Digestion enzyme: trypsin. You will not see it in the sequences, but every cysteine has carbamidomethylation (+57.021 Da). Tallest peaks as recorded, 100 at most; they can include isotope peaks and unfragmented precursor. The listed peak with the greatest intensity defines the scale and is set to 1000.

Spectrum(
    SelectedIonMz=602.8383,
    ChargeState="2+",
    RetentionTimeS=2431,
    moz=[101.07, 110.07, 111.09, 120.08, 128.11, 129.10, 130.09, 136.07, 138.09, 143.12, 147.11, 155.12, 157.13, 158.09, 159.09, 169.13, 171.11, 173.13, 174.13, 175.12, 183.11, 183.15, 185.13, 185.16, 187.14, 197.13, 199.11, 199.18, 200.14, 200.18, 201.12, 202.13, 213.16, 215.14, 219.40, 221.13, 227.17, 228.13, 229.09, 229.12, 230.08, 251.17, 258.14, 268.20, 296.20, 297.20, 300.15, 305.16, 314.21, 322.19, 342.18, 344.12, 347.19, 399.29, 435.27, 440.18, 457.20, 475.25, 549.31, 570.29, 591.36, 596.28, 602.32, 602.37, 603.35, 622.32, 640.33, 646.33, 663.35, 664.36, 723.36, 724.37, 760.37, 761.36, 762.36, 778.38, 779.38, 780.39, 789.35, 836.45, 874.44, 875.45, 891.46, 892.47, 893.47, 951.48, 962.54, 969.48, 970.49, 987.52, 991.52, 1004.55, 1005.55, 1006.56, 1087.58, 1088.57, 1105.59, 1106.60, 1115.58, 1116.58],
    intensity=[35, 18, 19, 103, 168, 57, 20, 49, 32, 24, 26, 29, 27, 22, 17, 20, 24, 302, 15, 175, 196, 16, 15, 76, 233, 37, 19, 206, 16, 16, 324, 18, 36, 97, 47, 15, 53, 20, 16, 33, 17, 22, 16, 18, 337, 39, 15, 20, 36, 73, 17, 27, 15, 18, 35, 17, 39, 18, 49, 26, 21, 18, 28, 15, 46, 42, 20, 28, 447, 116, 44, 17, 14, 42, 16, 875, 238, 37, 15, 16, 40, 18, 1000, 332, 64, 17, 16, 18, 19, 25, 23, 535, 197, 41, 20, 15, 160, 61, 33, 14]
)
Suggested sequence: VTIIDNNLFR (0.99)
Elemental formula: C54H89N15O16; Calculated monoisotopic mass: 1203.6612 Da; Mass error: +0.7 ppm; Order not fixed by the main ion series: none
Fragment ions:
- immonium F, 120.08
- y1-NH3+, 158.09
- a2+, 173.13
- a2+ isotope, 174.13
- y1+, 175.12
- b2-H2O+, 183.11
- internal-TI-CO, 187.14
- internal-II-CO, 199.18
- internal-NL-CO, 200.14
- internal-II-CO isotope, 200.18
- b2+, 201.12
- b2+ isotope, 202.13
- internal-TI, 215.14
- internal-II, 227.17
- internal-NL, 228.13
- internal-NN, 229.09
- internal-ID, 229.12
- internal-DN, 230.08
- b3-H2O+, 296.20
- b3-H2O+ isotope, 297.20
- y2-NH3+, 305.16
- b3+, 314.21
- y2+, 322.19
- internal-NNL, 342.18
- internal-DNN, 344.12
- y3+, 435.27
- internal-IDNN, 457.20
- y4+, 549.31
- y5-NH3+, 646.33
- y5+, 663.35
- y5+ isotope, 664.36
- y6-H2O+, 760.37
- y6-NH3+, 761.36
- y6-NH3+ isotope, 762.36
- y6+, 778.38
- y6+ isotope, 779.38
- y6+ 2nd isotope, 780.39
- y7-NH3+, 874.44
- y7-NH3+ isotope, 875.45
- y7+, 891.46
- y7+ isotope, 892.47
- y7+ 2nd isotope, 893.47
- y8-NH3+, 987.52
- y8+, 1004.55
- y8+ isotope, 1005.55
- y8+ 2nd isotope, 1006.56
- y9-H2O+, 1087.58
- y9+, 1105.59
- y9+ isotope, 1106.60
Apparently also in the isolation window: VPTPTGSLTDLTFQAEK/3 at m/z 602.32, with y1+ 147.11, b2+ 197.13, y3+ 347.19, y4+ 475.25, y5+ 622.32, b7+ 640.33, y6+ 723.36, y7+ 836.45, y8+ 951.48, b10+ 969.48